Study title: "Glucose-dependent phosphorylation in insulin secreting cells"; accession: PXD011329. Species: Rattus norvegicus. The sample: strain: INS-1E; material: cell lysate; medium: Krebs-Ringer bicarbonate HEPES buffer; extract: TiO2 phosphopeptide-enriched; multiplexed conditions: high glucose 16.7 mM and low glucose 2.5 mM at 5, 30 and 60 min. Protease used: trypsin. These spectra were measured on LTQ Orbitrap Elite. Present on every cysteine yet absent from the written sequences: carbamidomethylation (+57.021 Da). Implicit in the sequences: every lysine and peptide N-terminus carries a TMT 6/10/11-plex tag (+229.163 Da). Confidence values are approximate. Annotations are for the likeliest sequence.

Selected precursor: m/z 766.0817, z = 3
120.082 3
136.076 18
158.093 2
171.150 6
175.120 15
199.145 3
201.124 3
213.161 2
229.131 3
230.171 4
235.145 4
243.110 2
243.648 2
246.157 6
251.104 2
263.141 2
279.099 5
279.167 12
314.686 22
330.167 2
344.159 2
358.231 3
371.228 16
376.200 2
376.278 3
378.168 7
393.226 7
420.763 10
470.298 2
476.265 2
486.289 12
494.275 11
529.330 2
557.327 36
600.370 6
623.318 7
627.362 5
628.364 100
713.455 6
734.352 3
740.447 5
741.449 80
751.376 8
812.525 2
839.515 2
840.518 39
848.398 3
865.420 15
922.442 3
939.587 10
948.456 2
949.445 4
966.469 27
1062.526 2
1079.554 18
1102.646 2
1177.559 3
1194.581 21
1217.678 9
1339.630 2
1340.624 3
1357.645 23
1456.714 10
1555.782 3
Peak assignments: 628.364 b5 | 741.449 b6 | 840.518 b7 | 557.327 b4 | 966.469 y8 | 1357.645 y11 | 1194.581 y10 | 136.076 imm. Y | 1079.554 y9 | 865.420 y7 | 175.120 y1 | 486.289 b3 | 494.275 y4 | 939.587 b8 | 1456.714 y12 | 1217.678 b10 | 751.376 y6 | 623.318 y5 | 393.226 y3 | 378.168 internal VYD | 713.455 a6 | 246.157 y2 | 600.370 a5 | 171.150 internal VV-CO | 279.099 internal YD | 235.145 internal VY-CO | 230.171 tag ion | 949.445 y8-NH3 | 199.145 internal VV | 1340.624 y11-NH3 | 1177.559 y10-NH3 | 358.231 b2 | 1555.782 y13 | 848.398 y7-NH3 | 734.352 y6-NH3 | 229.131 y2-NH3 | 120.082 imm. F | 812.525 a7 | 529.330 a4 | 1339.630 y11-H2O | 243.110 internal NQ | 476.265 y4-H2O | 251.104 internal YD-CO | 158.093 y1-NH3 | 263.141 internal VY | 1062.526 y9-NH3 | 1102.646 b9 | 376.200 y3-NH3 | 330.167 internal DIT | 213.161 internal IV | 948.456 y8-H2O | 344.159 internal TNQ
Likeliest peptide: GAQAAIVVYDITNQETFAR
P(correct): 0.99
Elemental formula: C99[13C]4H163N26[15N]O32
Calculated monoisotopic mass: 2295.2062 Da
Intensity explained: 87%
Backbone bonds with an ion: 17 of 18
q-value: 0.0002
Residues the ladder does not order: G1-A2